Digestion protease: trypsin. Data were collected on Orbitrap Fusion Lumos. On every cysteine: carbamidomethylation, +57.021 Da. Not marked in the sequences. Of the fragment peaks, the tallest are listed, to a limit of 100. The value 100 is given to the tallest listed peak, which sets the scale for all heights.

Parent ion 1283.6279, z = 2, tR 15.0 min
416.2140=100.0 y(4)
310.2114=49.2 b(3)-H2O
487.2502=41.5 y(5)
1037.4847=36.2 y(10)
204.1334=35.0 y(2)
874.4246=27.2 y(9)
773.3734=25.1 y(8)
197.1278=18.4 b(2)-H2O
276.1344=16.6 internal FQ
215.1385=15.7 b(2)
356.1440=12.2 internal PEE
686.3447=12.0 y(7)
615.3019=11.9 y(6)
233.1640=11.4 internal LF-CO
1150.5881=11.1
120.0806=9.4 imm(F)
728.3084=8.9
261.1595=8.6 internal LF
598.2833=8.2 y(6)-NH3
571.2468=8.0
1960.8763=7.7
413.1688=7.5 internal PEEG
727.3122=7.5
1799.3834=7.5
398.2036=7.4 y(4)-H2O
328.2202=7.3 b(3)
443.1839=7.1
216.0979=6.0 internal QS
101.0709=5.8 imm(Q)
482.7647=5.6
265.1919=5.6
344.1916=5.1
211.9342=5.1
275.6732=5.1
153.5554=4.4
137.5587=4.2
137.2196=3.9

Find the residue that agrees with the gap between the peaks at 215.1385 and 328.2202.
Gap: 113.0817 | Match: leucine or isoleucine (L/I) | Residue mass: 113.0841

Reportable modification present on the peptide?
None.

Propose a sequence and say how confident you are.
ITLFQSPEEGWQLYTSAQAPDGK
Chance of being right: 0.99
Competing matches: nothing close

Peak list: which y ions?
y2, y4, y5, y6, y7, y8, y9 and y10.

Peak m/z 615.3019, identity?
m/z 615.3019 is identified as y(6), representing the last 6 residues (QAPDGK), charge 1+.

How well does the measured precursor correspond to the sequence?
By calculation the m/z is 1283.6266, which means an error of +1.0 ppm.

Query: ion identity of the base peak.
The peak at m/z 416.2140 is y(4): the last 4 residues (PDGK), charge 1+.